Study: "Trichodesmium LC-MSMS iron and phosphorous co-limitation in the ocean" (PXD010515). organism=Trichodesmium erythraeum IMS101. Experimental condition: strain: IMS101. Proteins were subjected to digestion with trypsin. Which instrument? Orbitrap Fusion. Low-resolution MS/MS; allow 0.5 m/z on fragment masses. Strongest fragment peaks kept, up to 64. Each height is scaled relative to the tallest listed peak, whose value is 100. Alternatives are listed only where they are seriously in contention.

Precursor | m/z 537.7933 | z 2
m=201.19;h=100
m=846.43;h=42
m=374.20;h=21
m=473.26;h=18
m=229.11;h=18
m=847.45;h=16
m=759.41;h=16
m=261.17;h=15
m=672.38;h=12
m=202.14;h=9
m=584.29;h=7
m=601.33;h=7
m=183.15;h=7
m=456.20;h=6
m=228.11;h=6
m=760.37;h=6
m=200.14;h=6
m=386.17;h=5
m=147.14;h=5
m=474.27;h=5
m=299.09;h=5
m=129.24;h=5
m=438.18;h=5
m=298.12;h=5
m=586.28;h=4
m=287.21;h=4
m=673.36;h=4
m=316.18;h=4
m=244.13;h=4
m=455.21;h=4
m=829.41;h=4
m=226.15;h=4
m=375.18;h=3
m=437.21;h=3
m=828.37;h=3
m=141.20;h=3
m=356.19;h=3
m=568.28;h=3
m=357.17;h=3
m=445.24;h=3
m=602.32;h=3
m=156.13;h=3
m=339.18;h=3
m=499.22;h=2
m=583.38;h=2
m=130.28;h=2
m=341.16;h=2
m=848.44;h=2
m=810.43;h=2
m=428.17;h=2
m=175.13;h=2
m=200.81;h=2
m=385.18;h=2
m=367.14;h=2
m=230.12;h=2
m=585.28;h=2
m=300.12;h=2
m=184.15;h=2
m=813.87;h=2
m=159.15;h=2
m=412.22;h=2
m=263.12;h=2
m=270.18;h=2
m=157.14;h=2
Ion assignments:
m/z 147.14: y1
m/z 201.19: a2
m/z 229.11: b2
m/z 244.13: y2-17
m/z 261.17: y2
m/z 298.12: b3-18
m/z 316.18: b3
m/z 356.19: y3-18
m/z 374.20: y3
m/z 385.18: b4-18
m/z 473.26: y4
m/z 583.38: y5-18
m/z 601.33: y5
m/z 672.38: y6
m/z 759.41: y7
m/z 760.37: y7 isotope
m/z 828.37: y8-18
m/z 829.41: y8-17
m/z 846.43: y8
m/z 847.45: y8 isotope
Top hit: DLSSAQVLNK
Estimated confidence: almost certain
PTMs: none; Chemical formula: C45H79N13O17; Cleavages seen: 8 of 9; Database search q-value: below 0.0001; From protein: Glucose-6-phosphate 1-dehydrogenase (zwf, Q118F3); Species: Trichodesmium erythraeum; Neutral mass: 1073.572 Da; Order taken from the database: D1-L2